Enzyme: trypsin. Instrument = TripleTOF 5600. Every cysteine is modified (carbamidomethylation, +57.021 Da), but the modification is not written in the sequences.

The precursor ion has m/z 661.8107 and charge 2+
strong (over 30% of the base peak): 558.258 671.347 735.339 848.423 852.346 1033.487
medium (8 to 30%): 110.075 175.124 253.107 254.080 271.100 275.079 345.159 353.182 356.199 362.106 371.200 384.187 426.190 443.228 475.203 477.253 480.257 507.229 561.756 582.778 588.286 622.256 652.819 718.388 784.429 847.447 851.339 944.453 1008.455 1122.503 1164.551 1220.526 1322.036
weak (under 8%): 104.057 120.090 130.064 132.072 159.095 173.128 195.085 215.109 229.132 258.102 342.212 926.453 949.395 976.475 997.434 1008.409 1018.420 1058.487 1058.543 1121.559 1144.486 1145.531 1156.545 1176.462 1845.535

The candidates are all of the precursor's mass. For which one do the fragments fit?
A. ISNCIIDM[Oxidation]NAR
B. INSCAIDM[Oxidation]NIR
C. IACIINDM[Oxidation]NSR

A fits best.

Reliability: almost certain, 99%
Ion assignments: 735.339: y6, 558.258: y5-CH4SO, 848.423: y7, 671.347: y6-CH4SO, 784.429: y7-CH4SO, 622.256: y5, 944.453: y8-CH4SO, 507.229: y4, 1008.455: y8, 652.819: p-H2O²⁺, 1122.503: y9, 588.286: b5, 475.203: b4, 561.756: y9²⁺, 229.132: y2-NH3, 1145.531: y10-CH4SO, 173.128: a2